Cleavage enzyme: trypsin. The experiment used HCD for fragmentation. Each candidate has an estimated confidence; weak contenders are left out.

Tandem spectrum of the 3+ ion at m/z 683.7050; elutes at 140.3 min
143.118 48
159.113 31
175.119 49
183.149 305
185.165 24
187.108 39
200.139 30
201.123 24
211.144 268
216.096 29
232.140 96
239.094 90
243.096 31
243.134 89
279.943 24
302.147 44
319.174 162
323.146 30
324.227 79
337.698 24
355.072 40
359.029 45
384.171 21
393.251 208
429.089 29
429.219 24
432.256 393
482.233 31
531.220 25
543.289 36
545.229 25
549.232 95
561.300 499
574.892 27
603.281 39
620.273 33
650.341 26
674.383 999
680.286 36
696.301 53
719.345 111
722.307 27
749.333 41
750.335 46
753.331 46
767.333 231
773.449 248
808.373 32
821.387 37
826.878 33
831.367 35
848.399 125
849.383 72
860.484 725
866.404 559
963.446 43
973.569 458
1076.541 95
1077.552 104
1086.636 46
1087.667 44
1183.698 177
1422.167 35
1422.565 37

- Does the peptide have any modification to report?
  Nope.

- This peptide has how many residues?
  19 residues in total.

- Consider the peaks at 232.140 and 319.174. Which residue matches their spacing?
  The spacing of 87.034 matches serine (S), whose residue mass is 87.032.

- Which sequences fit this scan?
  FGSQEFAVPILSVIEISGR (prob. 99%)

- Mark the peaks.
  - 159.113: internal SV-CO
- 175.119: y1
- 183.149: internal PI-CO
- 187.108: internal SV
- 201.123: internal LS
- 211.144: internal PI
- 216.096: internal SQ
- 232.140: y2
- 243.134: internal IE
- 302.147: y3-NH3
- 319.174: y3
- 324.227: internal PIL
- 337.698: y6++
- 432.256: y4
- 531.220: b5-H2O
- 543.289: y5-H2O
- 549.232: b5
- 561.300: y5
- 674.383: y6
- 696.301: b6
- 749.333: b7-H2O
- 767.333: b7
- 773.449: y7
- 848.399: b8-H2O
- 849.383: b8-NH3
- 860.484: y8
- 866.404: b8
- 963.446: b9
- 973.569: y9
- 1076.541: b10
- 1077.552: b10 isotope
- 1086.636: y10
- 1183.698: y11

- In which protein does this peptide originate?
  Chemotaxis protein (cheW, Q6MQA0, Bdellovibrio bacteriovorus), residues 128 to 146.

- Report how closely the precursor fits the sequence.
  Taking 683.7054 as the calculated m/z, the error equals -0.5 ppm.

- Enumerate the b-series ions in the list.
  b5, b6, b7, b8, b9 and b10.